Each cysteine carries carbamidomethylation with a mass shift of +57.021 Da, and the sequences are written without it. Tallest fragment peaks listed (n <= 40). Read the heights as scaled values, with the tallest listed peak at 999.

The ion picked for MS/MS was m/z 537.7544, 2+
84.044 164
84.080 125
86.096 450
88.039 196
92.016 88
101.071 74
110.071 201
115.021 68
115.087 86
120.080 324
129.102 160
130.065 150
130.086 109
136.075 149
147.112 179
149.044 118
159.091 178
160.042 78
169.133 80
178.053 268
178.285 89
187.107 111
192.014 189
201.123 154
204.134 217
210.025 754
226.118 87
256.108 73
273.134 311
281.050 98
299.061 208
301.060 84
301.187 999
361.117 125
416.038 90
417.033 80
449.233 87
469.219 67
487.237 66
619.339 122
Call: NWECAIPGK (long shot, 25%)
Neutral mass: 1073.494 Da
Fragment annotation: y1 = 147.112 | y2 = 204.134 | y3 = 301.187 | y1-H2O = 129.102 | y1-NH3 = 130.086 | y2-NH3 = 187.107 | a2 = 273.134 | int(ECA) = 361.117 | immonium E-H2O = 84.044 | immonium K-NH3 = 84.080 | immonium L/I = 86.096 | immonium W = 159.091

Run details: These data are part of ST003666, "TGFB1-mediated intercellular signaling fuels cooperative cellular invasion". Material from Homo sapiens was analysed. The sample: material: conditioned medium; strain: leader subpopulation. Proteolysis: trypsin. Spectra were recorded on Thermo Orbitrap Fusion Lumos Tribrid using HCD fragmentation.